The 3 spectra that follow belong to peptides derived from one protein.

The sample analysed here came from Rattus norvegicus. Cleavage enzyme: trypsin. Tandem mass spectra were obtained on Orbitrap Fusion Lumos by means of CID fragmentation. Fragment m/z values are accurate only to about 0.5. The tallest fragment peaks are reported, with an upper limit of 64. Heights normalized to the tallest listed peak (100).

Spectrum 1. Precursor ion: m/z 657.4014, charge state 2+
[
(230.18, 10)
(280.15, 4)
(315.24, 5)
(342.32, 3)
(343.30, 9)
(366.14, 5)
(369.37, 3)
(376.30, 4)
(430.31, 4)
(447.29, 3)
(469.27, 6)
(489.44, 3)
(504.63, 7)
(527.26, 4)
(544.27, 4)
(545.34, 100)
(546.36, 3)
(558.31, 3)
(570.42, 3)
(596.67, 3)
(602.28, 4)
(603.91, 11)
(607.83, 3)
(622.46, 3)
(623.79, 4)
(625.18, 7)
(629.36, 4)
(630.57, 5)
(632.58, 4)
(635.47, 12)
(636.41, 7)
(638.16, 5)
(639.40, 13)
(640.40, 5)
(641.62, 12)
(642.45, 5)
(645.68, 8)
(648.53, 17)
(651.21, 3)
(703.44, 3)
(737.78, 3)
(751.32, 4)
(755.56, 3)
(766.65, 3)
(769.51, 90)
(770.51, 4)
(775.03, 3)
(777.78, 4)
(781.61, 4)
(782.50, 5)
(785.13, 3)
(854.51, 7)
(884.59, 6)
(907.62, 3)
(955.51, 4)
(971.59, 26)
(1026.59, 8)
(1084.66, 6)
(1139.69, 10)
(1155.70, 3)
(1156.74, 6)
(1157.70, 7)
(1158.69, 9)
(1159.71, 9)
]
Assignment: [TMT6plex]-ISDIPVTAIR
Confidence: near certain
Fragment annotation: 280.15 (y5++), 769.51 (y7+), 884.59 (y8+), 971.59 (y9+), 343.30 (b1+), 430.31 (b2+), 545.34 (b3+), 755.56 (b5+), 854.51 (b6+), 955.51 (b7+), 1026.59 (b8+), 1139.69 (b9+), 342.32 (y3-NH3+), 639.40 (y6-NH3+), 527.26 (b3-H2O+), 315.24 (a1+), 648.53 (parent-H2O++), 546.36 (b3+ iso1), 770.51 (y7+ iso1)

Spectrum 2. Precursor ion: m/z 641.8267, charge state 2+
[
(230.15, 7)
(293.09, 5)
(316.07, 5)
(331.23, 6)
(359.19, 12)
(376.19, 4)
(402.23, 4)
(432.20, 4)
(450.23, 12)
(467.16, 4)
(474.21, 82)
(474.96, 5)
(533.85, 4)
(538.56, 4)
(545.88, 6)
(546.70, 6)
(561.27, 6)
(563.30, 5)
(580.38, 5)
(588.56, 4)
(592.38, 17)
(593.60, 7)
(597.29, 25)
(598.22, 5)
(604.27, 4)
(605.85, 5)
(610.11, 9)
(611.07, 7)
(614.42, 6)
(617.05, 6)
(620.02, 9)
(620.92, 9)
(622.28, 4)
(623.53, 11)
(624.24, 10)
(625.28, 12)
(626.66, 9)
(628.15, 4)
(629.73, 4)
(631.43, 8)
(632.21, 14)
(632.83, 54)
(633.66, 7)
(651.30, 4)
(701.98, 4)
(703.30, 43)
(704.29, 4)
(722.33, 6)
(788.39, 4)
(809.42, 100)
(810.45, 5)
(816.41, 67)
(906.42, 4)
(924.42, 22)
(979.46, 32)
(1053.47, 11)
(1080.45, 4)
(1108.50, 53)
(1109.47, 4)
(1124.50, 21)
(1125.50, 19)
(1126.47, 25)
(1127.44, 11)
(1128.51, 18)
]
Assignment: [TMT6plex]-EDSAALYER
Confidence: near certain
Fragment annotation: 467.16 (y3+), 580.38 (y4+), 651.30 (y5+), 722.33 (y6+), 809.42 (y7+), 924.42 (y8+), 359.19 (b1+), 474.21 (b2+), 561.27 (b3+), 632.21 (b4+), 703.30 (b5+), 816.41 (b6+), 979.46 (b7+), 1108.50 (b8+), 450.23 (y3-NH3+), 563.30 (y4-NH3+), 906.42 (y8-H2O+), 331.23 (a1+), 604.27 (a4+), 788.39 (a6+), 632.83 (parent-H2O++), 810.45 (y7+ iso1), 1109.47 (b8+ iso1)

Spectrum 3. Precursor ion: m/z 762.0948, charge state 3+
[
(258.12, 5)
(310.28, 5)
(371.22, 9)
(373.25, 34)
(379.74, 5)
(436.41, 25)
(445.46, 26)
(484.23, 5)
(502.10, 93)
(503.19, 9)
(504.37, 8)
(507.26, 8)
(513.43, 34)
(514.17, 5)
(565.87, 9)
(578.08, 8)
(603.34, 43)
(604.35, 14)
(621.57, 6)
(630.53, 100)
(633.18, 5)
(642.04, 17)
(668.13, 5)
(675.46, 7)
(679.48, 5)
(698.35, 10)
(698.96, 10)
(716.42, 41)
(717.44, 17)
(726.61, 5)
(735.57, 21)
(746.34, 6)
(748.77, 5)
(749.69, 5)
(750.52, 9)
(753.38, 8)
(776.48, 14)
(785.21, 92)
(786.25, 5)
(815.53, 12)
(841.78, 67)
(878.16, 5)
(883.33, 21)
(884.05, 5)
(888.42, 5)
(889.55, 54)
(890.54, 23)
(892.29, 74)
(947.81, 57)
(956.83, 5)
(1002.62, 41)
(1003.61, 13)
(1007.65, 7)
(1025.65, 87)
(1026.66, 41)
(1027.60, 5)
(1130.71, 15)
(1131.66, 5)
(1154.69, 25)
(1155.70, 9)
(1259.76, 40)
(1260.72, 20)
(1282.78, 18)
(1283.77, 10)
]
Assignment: [TMT6plex]-NYPATIIQEPLVLTEPTR
Confidence: near certain
Fragment annotation: 373.25 (y3+), 603.34 (y5+), 716.42 (y6+), 815.53 (y7+), 1025.65 (y9+), 513.43 (y9++), 1154.69 (y10+), 578.08 (y10++), 1282.78 (y11+), 642.04 (y11++), 507.26 (b2+), 675.46 (b4+), 776.48 (b5+), 445.46 (b6++), 1002.62 (b7+), 1130.71 (b8+), 565.87 (b8++), 1259.76 (b9+), 630.53 (b9++), 735.57 (b11++), 785.21 (b12++), 841.78 (b13++), 892.29 (b14++), 956.83 (b15++), 258.12 (y2-H2O+), 484.23 (y4-H2O+), 1007.65 (y9-H2O+), 621.57 (b9-H2O++), 726.61 (b11-H2O++), 883.33 (b14-H2O++), 947.81 (b15-H2O++), 502.10 (y4+ or b7++), 698.35 (y12++ or y6-H2O+), 889.55 (b6+ or y16++), 717.44 (y6+ iso1), 1003.61 (b7+ iso1), 1026.66 (y9+ iso1), 1131.66 (b8+ iso1), 1155.70 (y10+ iso1), 1260.72 (b9+ iso1), 1283.77 (y11+ iso1)

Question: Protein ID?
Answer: Dimethylglycine dehydrogenase, mitochondrial (Dmgdh, Q63342).

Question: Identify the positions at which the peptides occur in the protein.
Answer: ISDIPVTAIR (657-666), EDSAALYER (682-690), NYPATIIQEPLVLTEPTR (830-847).

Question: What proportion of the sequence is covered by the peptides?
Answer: The protein has 857 residues and they cover 37 of them (4%).